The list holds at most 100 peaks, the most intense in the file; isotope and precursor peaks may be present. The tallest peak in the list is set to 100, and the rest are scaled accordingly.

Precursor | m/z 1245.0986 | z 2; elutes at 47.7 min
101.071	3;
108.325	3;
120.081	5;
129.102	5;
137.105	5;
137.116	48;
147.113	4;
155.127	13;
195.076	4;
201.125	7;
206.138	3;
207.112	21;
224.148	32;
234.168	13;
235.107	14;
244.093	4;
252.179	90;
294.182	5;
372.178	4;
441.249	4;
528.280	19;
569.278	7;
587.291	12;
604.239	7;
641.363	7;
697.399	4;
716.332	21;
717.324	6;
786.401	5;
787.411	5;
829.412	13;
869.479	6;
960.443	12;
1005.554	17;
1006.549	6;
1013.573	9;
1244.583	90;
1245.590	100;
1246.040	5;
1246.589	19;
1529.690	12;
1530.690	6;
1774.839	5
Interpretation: SFSK[Label:13C(6)15N(2)]EELMSSDLEETAGSTSIPK[Label:13C(6)15N(2)]
Posterior probability: 0.90
PTMs: a heavy SILAC label on K4 and a heavy SILAC label on K23
Formula: C92[13C]12H169N21[15N]4O42S
Error: -1.4 ppm
Cleavages seen: 8 of 22
Taxon: Homo sapiens
Measured neutral mass: 2488.183 Da
Assigned peaks:
m/z 252.179: y2
m/z 137.116: y1-H2O
m/z 224.148: internal-SK[Label:13C(6)15N(2)]
m/z 716.332: b6
m/z 207.112: a2
m/z 235.107: b2
m/z 155.127: y1
m/z 234.168: y2-H2O
m/z 829.412: b7
m/z 587.291: b5
m/z 569.278: b5-H2O
m/z 201.125: internal-SI
m/z 869.479: y9
m/z 120.081: Imm-F
m/z 697.399: y7
m/z 372.178: internal-EEL
m/z 206.138: internal-SK[Label:13C(6)15N(2)]-H2O

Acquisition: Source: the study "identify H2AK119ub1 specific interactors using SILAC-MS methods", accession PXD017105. Origin (species): Homo sapiens. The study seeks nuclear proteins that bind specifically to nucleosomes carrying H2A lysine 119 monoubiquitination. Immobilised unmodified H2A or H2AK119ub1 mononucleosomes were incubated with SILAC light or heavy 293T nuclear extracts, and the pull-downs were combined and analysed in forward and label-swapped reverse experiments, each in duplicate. Sample conditions: strain: HEK293T; material: nuclear extract pull-down; extract: mononucleosome pull-down, in-gel digest; bait: H2AK119ub1 mononucleosome and unmodified H2A mononucleosome mixed. The sample was digested using trypsin. Spectra from Q Exactive, fragmentation method HCD.